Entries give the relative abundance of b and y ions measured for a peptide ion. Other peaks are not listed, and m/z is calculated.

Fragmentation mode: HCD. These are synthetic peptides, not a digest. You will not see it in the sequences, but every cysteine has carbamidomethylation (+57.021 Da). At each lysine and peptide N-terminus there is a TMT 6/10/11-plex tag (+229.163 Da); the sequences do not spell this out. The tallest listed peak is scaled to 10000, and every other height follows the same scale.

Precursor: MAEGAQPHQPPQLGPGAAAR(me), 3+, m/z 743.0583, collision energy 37
BEGIN PEAKS
- mass = 189.135 | RelativeIntensity = 1801 | annotation = y1
- mass = 260.172 | RelativeIntensity = 200 | annotation = y2
- mass = 278.664 | RelativeIntensity = 300 | annotation = y6++
- mass = 307.174 | RelativeIntensity = 100 | annotation = y7++
- mass = 331.209 | RelativeIntensity = 400 | annotation = y3
- mass = 361.211 | RelativeIntensity = 1200 | annotation = b1
- mass = 402.246 | RelativeIntensity = 200 | annotation = y4
- mass = 427.746 | RelativeIntensity = 100 | annotation = y9++
- mass = 432.248 | RelativeIntensity = 1000 | annotation = b2
- mass = 459.267 | RelativeIntensity = 300 | annotation = y5
- mass = 476.272 | RelativeIntensity = 2200 | annotation = y10++
- mass = 524.799 | RelativeIntensity = 7202 | annotation = y11++
- mass = 526.263 | RelativeIntensity = 3601 | annotation = b8++
- mass = 556.320 | RelativeIntensity = 1600 | annotation = y6
- mass = 561.290 | RelativeIntensity = 1600 | annotation = b3
- mass = 590.293 | RelativeIntensity = 2300 | annotation = b9++
- mass = 613.342 | RelativeIntensity = 3401 | annotation = y7
- mass = 618.312 | RelativeIntensity = 2800 | annotation = b4
- mass = 638.819 | RelativeIntensity = 100 | annotation = b10++
- mass = 689.349 | RelativeIntensity = 4299 | annotation = b5
- mass = 726.426 | RelativeIntensity = 1801 | annotation = y8
- mass = 751.375 | RelativeIntensity = 100 | annotation = b12++
- mass = 817.408 | RelativeIntensity = 10000 | annotation = b6
- mass = 854.484 | RelativeIntensity = 600 | annotation = y9
- mass = 914.460 | RelativeIntensity = 200 | annotation = b7
- mass = 951.537 | RelativeIntensity = 2200 | annotation = y10
- mass = 1048.590 | RelativeIntensity = 6899 | annotation = y11
- mass = 1051.519 | RelativeIntensity = 1000 | annotation = b8
- mass = 1176.648 | RelativeIntensity = 400 | annotation = y12
- mass = 1179.578 | RelativeIntensity = 500 | annotation = b9
- mass = 1313.707 | RelativeIntensity = 100 | annotation = y13
END PEAKS

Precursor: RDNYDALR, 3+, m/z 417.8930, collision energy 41
BEGIN PEAKS
- mass = 175.119 | RelativeIntensity = 10000 | annotation = y1
- mass = 193.639 | RelativeIntensity = 1100 | annotation = b1++
- mass = 251.153 | RelativeIntensity = 1801 | annotation = b2++
- mass = 288.203 | RelativeIntensity = 1600 | annotation = y2
- mass = 308.174 | RelativeIntensity = 1100 | annotation = b3++
- mass = 359.240 | RelativeIntensity = 5601 | annotation = y3
- mass = 386.271 | RelativeIntensity = 300 | annotation = b1
- mass = 389.706 | RelativeIntensity = 600 | annotation = b4++
- mass = 447.219 | RelativeIntensity = 8901 | annotation = b5++
- mass = 474.267 | RelativeIntensity = 3101 | annotation = y4
- mass = 482.738 | RelativeIntensity = 600 | annotation = b6++
- mass = 501.298 | RelativeIntensity = 600 | annotation = b2
- mass = 637.330 | RelativeIntensity = 600 | annotation = y5
- mass = 751.373 | RelativeIntensity = 600 | annotation = y6
- mass = 866.400 | RelativeIntensity = 400 | annotation = y7
- mass = 893.431 | RelativeIntensity = 1100 | annotation = b5
END PEAKS

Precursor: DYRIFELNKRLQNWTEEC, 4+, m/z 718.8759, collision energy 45
BEGIN PEAKS
- mass = 179.048 | RelativeIntensity = 9702 | annotation = y1
- mass = 308.091 | RelativeIntensity = 200 | annotation = y2
- mass = 332.684 | RelativeIntensity = 1700 | annotation = b3++
- mass = 345.197 | RelativeIntensity = 10000 | annotation = b1
- mass = 389.226 | RelativeIntensity = 100 | annotation = b4++
- mass = 462.761 | RelativeIntensity = 300 | annotation = b5++
- mass = 508.260 | RelativeIntensity = 900 | annotation = b2
- mass = 527.282 | RelativeIntensity = 900 | annotation = b6++
- mass = 546.652 | RelativeIntensity = 200 | annotation = b9+++
- mass = 583.824 | RelativeIntensity = 200 | annotation = b7++
- mass = 598.686 | RelativeIntensity = 100 | annotation = b10+++
- mass = 636.380 | RelativeIntensity = 300 | annotation = b11+++
- mass = 640.845 | RelativeIntensity = 200 | annotation = b8++
- mass = 664.362 | RelativeIntensity = 500 | annotation = b3
- mass = 717.081 | RelativeIntensity = 300 | annotation = b13+++
- mass = 819.474 | RelativeIntensity = 100 | annotation = b9++
- mass = 924.514 | RelativeIntensity = 100 | annotation = b5
- mass = 1053.557 | RelativeIntensity = 200 | annotation = b6
END PEAKS

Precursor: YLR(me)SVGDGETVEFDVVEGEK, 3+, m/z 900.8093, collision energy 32
BEGIN PEAKS
- mass = 376.276 | RelativeIntensity = 3701 | annotation = y1
- mass = 393.234 | RelativeIntensity = 600 | annotation = b1
- mass = 505.318 | RelativeIntensity = 700 | annotation = y2
- mass = 506.318 | RelativeIntensity = 800 | annotation = b2
- mass = 517.795 | RelativeIntensity = 8799 | annotation = b7++
- mass = 562.340 | RelativeIntensity = 7202 | annotation = y3
- mass = 610.827 | RelativeIntensity = 1500 | annotation = b9++
- mass = 661.351 | RelativeIntensity = 2600 | annotation = b10++
- mass = 691.382 | RelativeIntensity = 8301 | annotation = y4
- mass = 710.885 | RelativeIntensity = 1600 | annotation = b11++
- mass = 775.407 | RelativeIntensity = 4700 | annotation = b12++
- mass = 790.451 | RelativeIntensity = 6201 | annotation = y5
- mass = 848.941 | RelativeIntensity = 2000 | annotation = b13++
- mass = 889.519 | RelativeIntensity = 2700 | annotation = y6
- mass = 906.454 | RelativeIntensity = 10000 | annotation = b14++
- mass = 955.989 | RelativeIntensity = 2400 | annotation = b15++
- mass = 1004.546 | RelativeIntensity = 2300 | annotation = y7
- mass = 1005.523 | RelativeIntensity = 2300 | annotation = b16++
- mass = 1034.583 | RelativeIntensity = 900 | annotation = b7
- mass = 1151.615 | RelativeIntensity = 1600 | annotation = y8
- mass = 1280.657 | RelativeIntensity = 1200 | annotation = y9
END PEAKS

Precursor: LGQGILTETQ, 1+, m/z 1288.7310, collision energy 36
BEGIN PEAKS
- mass = 147.076 | RelativeIntensity = 400 | annotation = y1
- mass = 248.124 | RelativeIntensity = 500 | annotation = y2
- mass = 343.254 | RelativeIntensity = 2700 | annotation = b1
- mass = 400.276 | RelativeIntensity = 2200 | annotation = b2
- mass = 528.334 | RelativeIntensity = 4600 | annotation = b3
- mass = 585.356 | RelativeIntensity = 10000 | annotation = b4
- mass = 698.440 | RelativeIntensity = 7402 | annotation = b5
- mass = 811.524 | RelativeIntensity = 3999 | annotation = b6
- mass = 912.572 | RelativeIntensity = 2100 | annotation = b7
- mass = 1041.614 | RelativeIntensity = 1600 | annotation = b8
- mass = 1142.662 | RelativeIntensity = 400 | annotation = b9
END PEAKS